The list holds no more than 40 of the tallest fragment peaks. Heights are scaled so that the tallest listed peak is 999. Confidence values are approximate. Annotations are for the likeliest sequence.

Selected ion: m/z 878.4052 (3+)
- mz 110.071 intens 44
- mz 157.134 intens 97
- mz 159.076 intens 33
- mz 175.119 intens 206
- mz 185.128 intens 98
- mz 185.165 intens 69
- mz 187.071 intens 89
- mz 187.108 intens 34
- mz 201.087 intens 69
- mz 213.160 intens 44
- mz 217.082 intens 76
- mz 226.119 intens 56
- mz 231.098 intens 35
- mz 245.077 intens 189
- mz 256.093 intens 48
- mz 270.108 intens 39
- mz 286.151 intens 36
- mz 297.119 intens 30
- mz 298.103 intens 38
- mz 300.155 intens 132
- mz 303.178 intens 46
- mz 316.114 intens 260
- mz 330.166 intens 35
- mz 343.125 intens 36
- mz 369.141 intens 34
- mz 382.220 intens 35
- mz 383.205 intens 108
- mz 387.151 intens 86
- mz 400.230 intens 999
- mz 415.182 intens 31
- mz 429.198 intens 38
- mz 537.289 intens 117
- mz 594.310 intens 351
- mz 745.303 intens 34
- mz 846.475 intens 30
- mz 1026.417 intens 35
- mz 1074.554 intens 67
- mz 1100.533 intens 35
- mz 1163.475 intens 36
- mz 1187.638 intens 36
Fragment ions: y1 (175.12), y2 (303.18), y3 (400.23), y4 (537.29), y5 (594.31), y6 (745.30), y9 (1026.42), y10 (1163.48), b2 (185.13), b3 (300.16), b4 (429.20), y2-NH3 (286.15), y3-H2O (382.22), y3-NH3 (383.21), a2 (157.13), int. AS (159.08), int. LV-CO (185.17), int. AD (187.07), int. EA (201.09), int. LV (213.16), int. SE (217.08), int. PQ (226.12), int. DE (245.08), int. ADE-H2O (298.10), int. ADE (316.11), int. SEL (330.17), int. ADEA (387.15), int. DEAV (415.18), immonium H (110.07)
Best match: LADEAVASGSELVLDHGHSC[Trioxidation]GHPQR
Probability correct: 40%

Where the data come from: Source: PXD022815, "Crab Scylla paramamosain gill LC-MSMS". Organism: Scylla paramamosain. Label-free proteomics of mud crab gills to study responses to low (5 ppt) and high (33 ppt) salinity compared with 25 ppt control, after 6 hours and 10 days of exposure. Three individuals per group were sampled. Proteins were proteolysed with trypsin. Instrument: Orbitrap Fusion Lumos, HCD.